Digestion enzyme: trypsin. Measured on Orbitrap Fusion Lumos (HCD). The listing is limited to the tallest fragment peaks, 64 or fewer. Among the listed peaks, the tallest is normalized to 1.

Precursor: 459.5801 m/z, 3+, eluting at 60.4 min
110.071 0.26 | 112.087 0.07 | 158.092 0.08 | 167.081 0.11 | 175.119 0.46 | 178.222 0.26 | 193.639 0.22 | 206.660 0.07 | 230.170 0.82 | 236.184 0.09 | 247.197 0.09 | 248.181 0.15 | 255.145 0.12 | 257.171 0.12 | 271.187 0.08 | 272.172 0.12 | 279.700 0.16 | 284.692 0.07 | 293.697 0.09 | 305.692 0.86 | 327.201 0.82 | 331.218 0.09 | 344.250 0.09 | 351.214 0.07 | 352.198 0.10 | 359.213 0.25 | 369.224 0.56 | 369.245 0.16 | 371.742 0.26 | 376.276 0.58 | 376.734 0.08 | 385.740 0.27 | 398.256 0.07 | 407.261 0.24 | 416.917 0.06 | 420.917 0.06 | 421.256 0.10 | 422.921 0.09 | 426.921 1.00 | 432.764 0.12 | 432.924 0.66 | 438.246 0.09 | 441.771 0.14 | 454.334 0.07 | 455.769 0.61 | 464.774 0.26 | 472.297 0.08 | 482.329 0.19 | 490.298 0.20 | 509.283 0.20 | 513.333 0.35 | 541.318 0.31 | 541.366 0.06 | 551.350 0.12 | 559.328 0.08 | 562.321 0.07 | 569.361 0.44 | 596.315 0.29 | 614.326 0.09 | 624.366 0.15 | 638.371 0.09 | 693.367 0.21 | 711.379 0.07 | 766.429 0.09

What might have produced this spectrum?
(+229.16)-RLSPSAS(+79.97)PPR (95%)

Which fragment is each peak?
m/z 112.087: immonium R-17
m/z 158.092: y1-17
m/z 175.119: y1
m/z 193.639: b1^2
m/z 230.170: tag ion
m/z 255.145: y2-17
m/z 272.172: y2
m/z 284.692: b3-18^2
m/z 293.697: b3^2
m/z 351.214: y3-18
m/z 352.198: y3-17
m/z 369.224: y3
m/z 376.734: b5-18^2
m/z 385.740: b5^2
m/z 421.256: b6^2
m/z 426.921: p-98^3
m/z 438.246: y4-98
m/z 455.769: b7-98^2
m/z 482.329: b2-17
m/z 509.283: y5-98
m/z 569.361: b3-17
m/z 596.315: y6-98
m/z 693.367: y7-98

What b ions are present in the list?
b1, b3, b5 and b6.

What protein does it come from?
Serine/arginine repetitive matrix protein 1 (Srrm1, Q52KI8), residues 385 to 394.

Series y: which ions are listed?
y1, y2 and y3.